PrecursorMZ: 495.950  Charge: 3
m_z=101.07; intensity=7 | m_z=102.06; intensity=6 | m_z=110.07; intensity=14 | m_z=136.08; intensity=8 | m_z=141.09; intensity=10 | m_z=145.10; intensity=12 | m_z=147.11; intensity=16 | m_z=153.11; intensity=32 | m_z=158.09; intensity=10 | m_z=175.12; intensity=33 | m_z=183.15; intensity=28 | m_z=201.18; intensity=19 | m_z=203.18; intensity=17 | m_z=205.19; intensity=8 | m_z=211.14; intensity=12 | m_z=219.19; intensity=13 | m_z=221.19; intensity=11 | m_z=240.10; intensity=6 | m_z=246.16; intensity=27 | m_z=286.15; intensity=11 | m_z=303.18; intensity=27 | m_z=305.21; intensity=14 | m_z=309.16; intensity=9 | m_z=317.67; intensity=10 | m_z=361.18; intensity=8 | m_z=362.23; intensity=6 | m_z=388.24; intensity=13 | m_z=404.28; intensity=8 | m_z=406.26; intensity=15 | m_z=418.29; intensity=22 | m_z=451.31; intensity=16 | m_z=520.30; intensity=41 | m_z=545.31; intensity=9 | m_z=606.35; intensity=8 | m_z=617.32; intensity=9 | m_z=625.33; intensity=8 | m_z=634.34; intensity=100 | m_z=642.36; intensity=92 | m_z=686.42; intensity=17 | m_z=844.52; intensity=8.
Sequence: [iTRAQ8plex]-TNNPLPLEQR (prob. 99%)
Modified residues: an iTRAQ 8-plex tag on the N-terminus
Formula: C57[13C]7H108N19[15N]O20
Monoisotopic mass: 1484.8254 Da
Cleavages seen: 7 of 9
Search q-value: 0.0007
Neutral mass: 1484.828 Da
Order not fixed by the main ion series: P4-L5, L7-E8
Annotation:
| m/z | ion |
|---|---|
| 101.07 | imm(Q) |
| 102.06 | imm(E) |
| 158.09 | y1-NH3 |
| 175.12 | y1 |
| 183.15 | int PL-CO |
| 211.14 | int PL |
| 286.15 | y2-NH3 |
| 303.18 | y2 |
| 406.26 | b1 |
| 520.30 | b2 |
| 545.31 | y4 |
| 606.35 | a3 |
| 617.32 | b3-NH3 |
| 625.33 | y5-NH3 |
| 634.34 | b3 |
| 642.36 | y5 |

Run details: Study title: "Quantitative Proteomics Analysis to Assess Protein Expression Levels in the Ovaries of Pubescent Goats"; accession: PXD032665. Sample origin: Capra hircus. Experimental condition: strain: Anhui white goat; material: ovary; itraq mix: prepubertal and pubertal ovaries. Enzymatic digestion was performed using trypsin. MS used: Q Exactive HF.